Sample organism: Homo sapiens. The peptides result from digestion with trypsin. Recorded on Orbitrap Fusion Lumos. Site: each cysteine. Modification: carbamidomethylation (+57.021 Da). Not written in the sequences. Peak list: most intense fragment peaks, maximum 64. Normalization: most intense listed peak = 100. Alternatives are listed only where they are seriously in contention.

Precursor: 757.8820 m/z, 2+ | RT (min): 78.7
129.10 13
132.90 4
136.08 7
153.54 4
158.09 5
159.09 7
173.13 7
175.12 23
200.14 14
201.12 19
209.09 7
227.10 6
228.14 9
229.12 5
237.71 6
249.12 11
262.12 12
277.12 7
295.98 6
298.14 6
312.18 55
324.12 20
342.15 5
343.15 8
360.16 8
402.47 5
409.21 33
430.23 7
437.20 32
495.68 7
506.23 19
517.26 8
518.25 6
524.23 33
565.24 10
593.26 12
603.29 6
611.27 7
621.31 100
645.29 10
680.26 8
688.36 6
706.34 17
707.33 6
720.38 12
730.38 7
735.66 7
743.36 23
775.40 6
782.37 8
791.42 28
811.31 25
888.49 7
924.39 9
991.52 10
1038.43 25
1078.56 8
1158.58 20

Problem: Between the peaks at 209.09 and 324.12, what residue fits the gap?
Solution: Gap: 115.03 | Match: aspartate (D) | Residue mass: 115.03

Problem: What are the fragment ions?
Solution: 158.09 -> y1-17, 173.13 -> internal-LS-28, 175.12 -> y1, 201.12 -> internal-LS, 209.09 -> b2, 229.12 -> internal-DL, 312.18 -> y2, 324.12 -> b3, 409.21 -> a4, 437.20 -> b4, 506.23 -> b5-18, 524.23 -> b5, 593.26 -> b6-18, 621.31 -> y5, 706.34 -> b7-18, 707.33 -> b7-17, 720.38 -> y6, 791.42 -> y7, 991.52 -> b10, 1078.56 -> y10

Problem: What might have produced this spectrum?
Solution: [Gln->pyro-Glu]-QPDLSSIAVPPDHR, probability 99%
Another precursor seems to contribute: EFTVNIMDTCER [z=2] - 277.12 -> b2, 565.24 -> y4, 680.26 -> y5, 811.31 -> y6, 924.39 -> y7, 1038.43 -> y8